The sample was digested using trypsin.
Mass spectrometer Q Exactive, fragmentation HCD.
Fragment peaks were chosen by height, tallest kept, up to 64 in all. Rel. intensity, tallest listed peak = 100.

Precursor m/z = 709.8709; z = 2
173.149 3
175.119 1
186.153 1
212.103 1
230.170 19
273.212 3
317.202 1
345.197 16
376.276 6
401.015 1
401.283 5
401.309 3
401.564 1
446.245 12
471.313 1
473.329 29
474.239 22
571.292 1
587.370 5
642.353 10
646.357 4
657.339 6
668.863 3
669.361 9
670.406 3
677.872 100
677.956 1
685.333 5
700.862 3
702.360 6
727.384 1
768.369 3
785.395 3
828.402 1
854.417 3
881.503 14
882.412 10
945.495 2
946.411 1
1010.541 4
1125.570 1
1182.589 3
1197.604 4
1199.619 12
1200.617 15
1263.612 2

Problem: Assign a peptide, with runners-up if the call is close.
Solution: (tmt)-DEPNM(ox)NPK(tmt) (99%)

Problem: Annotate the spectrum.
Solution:
p-CH4SO++	677.872
y2	473.329
b2	474.239
whole tag	230.170
b1	345.197
y6-CH4SO	881.503
a2	446.245
b6-CH4SO	882.412
a4	657.339
y1	376.276
y3	587.370
b4	685.333
y7-CH4SO	1010.541
y4-CH4SO	670.406
p-H2O++	700.862
b5-CH4SO	768.369
y6	945.495
a1	317.202
b6	946.411
b3	571.292

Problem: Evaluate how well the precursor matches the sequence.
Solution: Since the calculated m/z is 709.8711, the error works out to -0.3 ppm.